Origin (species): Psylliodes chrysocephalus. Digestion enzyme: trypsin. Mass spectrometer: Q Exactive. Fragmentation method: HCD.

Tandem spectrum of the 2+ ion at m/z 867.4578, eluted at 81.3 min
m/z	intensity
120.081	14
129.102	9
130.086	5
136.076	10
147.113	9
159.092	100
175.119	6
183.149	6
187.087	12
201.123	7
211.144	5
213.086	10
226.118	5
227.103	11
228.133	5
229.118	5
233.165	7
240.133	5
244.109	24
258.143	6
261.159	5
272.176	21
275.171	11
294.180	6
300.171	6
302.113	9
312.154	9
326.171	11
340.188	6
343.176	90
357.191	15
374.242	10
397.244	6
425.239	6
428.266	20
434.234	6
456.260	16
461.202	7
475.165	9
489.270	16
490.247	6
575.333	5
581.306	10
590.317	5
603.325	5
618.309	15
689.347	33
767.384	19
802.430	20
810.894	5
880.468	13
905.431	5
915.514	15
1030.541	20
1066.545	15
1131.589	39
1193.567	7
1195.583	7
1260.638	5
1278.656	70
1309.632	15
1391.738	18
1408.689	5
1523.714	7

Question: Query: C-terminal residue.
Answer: K, lysine.

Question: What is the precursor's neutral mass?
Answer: Subtract 1.00728 from the m/z and multiply the result by 2: 1732.901 Da.

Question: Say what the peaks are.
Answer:
120.081	immonium F
129.102	a2+
130.086	y1-NH3+
147.113	y1+
159.092	immonium W
201.123	internal-DL-CO
228.133	internal-VQ
229.118	internal-DL
233.165	internal-IF-CO
244.109	internal-GW
258.143	y2-NH3+
261.159	internal-IF
272.176	internal-WI-CO
275.171	y2+
300.171	internal-WI
343.176	b3+
357.191	internal-GWI
374.242	y3+
428.266	a4+
456.260	b4+
489.270	y4+
575.333	a5+
603.325	b5+
618.309	y5+
689.347	y6+
802.430	y7+
915.514	y8+
1030.541	y9+
1131.589	y10+
1260.638	y11-H2O+
1278.656	y11+
1391.738	y12+

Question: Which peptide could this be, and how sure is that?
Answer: VGWIFTDLLAEDVQK
How sure: confident

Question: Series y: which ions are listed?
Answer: y1, y2, y3, y4, y5, y6, y7, y8, y9, y10, y11 and y12.